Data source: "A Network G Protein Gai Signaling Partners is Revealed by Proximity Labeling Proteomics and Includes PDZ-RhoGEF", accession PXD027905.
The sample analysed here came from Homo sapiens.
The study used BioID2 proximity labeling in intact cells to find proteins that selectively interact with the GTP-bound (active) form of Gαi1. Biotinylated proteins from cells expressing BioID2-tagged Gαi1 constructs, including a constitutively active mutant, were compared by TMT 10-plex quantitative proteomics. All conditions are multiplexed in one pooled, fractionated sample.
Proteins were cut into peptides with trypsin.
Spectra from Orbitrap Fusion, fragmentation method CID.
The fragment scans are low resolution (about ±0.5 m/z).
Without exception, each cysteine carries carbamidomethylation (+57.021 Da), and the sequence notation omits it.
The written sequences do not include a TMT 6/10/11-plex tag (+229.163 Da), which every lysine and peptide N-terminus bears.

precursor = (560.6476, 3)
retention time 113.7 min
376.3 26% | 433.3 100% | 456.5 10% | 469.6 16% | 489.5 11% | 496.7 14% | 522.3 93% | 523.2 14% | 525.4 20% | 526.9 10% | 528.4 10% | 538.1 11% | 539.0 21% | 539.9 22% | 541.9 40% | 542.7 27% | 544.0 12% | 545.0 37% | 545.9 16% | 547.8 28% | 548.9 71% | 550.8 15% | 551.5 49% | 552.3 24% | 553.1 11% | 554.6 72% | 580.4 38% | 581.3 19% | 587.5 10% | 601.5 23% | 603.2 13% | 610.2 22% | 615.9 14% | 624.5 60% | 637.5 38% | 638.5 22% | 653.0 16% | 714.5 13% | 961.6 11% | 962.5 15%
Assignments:
376.3	y1 +K
433.3	y2 +G
580.4	y3 +F
637.5	y4 +G
547.8	y8^2+
714.5	b4
522.3	b7^2+ +QNS
550.8	b8^2+ +G
624.5	b9^2+ +F
653.0	b10^2+ +G
541.9	b8-H2O^2+
554.6	precursor-H2O^3+
581.3	y3 13C
Assignment: WGIQQNSGFGK
ID confidence: confident, 99%
Other contenders: none
Modifications: only the fixed ones; Theoretical neutral mass: 1678.9197 Da; Precursor mass error: +0.8 ppm; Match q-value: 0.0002; Species: Homo sapiens; Precursor neutral mass: 1678.921 Da